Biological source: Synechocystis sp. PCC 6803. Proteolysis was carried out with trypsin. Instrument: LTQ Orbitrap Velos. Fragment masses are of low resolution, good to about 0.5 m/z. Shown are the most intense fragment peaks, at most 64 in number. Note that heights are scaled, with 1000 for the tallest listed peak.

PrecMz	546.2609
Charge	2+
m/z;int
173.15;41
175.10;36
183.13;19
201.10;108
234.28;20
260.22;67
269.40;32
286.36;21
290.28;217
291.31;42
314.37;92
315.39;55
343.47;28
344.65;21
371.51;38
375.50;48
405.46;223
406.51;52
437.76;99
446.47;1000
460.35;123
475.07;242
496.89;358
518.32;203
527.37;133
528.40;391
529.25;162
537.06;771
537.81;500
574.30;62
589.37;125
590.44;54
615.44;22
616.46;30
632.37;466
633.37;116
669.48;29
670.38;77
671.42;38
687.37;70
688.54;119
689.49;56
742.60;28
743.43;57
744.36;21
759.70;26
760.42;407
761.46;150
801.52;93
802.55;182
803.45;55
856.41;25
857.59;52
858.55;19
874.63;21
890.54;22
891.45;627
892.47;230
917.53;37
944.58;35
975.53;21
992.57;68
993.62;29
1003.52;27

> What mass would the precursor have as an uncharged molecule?
Neutral mass = 2 × (m/z − 1.00728) = 1090.507 Da.

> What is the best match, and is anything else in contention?
* TGMDINDAVR: 0.95

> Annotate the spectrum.
537.06 -> precursor-H2O^2, 632.37 -> b6, 290.28 -> b3, 518.32 -> b5, 802.55 -> y7, 460.35 -> y4, 633.37 -> b6 M+1, 670.38 -> y6-NH3, 574.30 -> y5, 803.45 -> y7 M+1, 671.42 -> y6-NH3 M+1, 917.53 -> b9, 175.10 -> y1, 669.48 -> y6-H2O, 615.44 -> b6-NH3

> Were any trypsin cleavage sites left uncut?
It has none.

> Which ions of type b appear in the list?
b3, b5, b6 and b9.